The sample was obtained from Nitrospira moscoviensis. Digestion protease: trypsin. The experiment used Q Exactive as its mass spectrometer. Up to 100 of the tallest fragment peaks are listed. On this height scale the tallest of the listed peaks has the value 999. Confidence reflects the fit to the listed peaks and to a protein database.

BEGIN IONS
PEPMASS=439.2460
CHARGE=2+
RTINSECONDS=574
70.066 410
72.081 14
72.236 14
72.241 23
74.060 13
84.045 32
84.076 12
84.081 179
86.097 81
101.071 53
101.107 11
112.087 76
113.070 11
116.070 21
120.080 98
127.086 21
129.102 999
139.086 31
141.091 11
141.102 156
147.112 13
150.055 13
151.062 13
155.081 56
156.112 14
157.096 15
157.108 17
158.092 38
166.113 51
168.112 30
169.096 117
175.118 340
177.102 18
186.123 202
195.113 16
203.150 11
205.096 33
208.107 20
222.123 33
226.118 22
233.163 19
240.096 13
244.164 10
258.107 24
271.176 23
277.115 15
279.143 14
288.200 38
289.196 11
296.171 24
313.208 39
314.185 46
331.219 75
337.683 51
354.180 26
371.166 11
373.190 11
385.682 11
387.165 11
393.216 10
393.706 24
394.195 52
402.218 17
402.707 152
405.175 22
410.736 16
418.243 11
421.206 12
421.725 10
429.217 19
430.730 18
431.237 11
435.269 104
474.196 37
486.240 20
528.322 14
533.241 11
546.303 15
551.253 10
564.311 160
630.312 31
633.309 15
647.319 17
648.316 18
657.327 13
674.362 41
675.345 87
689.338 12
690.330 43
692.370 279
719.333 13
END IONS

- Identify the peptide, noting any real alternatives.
  GKQEFIR
Match probability: 99%
Close rivals: none in contention

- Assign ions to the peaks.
  y1+: 175.12
y5+: 692.37
b2+: 186.12
imm K-NH3: 84.08
y4+: 564.31
b2-NH3+: 169.10
y3+: 435.27
imm F: 120.08
y5-NH3+: 675.35
imm L/I: 86.10
imm R-NH3: 112.09
imm Q: 101.07
y5-H2O++: 337.68
b3+: 314.19
y5-H2O+: 674.36
y2+: 288.20
y1-NH3+: 158.09
imm E-H2O: 84.05
b2-H2O+: 168.11
b3-H2O+: 296.17
y2-NH3+: 271.18
int(QEF): 405.18
parent-NH3++: 430.73
y6-NH3++: 402.22
y1-H2O+: 157.11
y6++: 410.74
y4-H2O+: 546.30
imm K: 101.11
y3-NH3+: 418.24
int(QEF-H2O): 387.17

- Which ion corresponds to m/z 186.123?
  m/z 186.123: b2+, the first 2 residues (GK), charge 1+.